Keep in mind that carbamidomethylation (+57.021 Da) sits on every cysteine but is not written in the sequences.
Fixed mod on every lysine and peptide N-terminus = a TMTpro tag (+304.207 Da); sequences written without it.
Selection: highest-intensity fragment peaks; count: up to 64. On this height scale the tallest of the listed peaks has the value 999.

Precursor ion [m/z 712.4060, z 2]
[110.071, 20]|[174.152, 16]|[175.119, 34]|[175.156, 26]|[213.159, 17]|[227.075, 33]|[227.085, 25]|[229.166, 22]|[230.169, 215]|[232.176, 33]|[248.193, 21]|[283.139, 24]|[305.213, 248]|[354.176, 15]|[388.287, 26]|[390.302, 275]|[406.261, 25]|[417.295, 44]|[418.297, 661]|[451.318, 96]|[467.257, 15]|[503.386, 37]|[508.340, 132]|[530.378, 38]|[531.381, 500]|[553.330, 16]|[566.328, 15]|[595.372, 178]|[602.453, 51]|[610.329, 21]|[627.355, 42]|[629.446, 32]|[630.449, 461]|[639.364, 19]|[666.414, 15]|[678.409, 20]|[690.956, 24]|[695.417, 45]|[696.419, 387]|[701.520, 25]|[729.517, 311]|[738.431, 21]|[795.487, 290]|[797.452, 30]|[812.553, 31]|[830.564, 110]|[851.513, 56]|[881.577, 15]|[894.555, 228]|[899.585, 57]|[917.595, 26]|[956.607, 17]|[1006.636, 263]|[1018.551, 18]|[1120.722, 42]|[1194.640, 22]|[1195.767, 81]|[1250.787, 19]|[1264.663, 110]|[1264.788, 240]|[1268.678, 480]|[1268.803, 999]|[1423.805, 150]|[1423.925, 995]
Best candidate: TFIMPGQAVR (90%)
Modified residues: only the fixed ones
Calculated monoisotopic mass: 1422.7978 Da
Precursor error: -0.2 ppm
Intensity explained: 7%
Backbone bonds with an ion: 5 of 9
Neutral mass: 1422.797 Da
Order not fixed by the main ion series: P5-V9
Matched peaks:
* 175.119 = y1
* 305.213 = cleaved tag
* 406.261 = b1
* 553.330 = b2
* 610.329 = y6-NH3
* 627.355 = y6
* 666.414 = b3
* 797.452 = b4
* 1018.551 = y9
* 1423.805 = precursor

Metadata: The protein sample was treated with trypsin for digestion. Run on Orbitrap Exploris 480. Peaks come from MaxQuant's processed lists, in which most multiply charged fragments are given as 1+.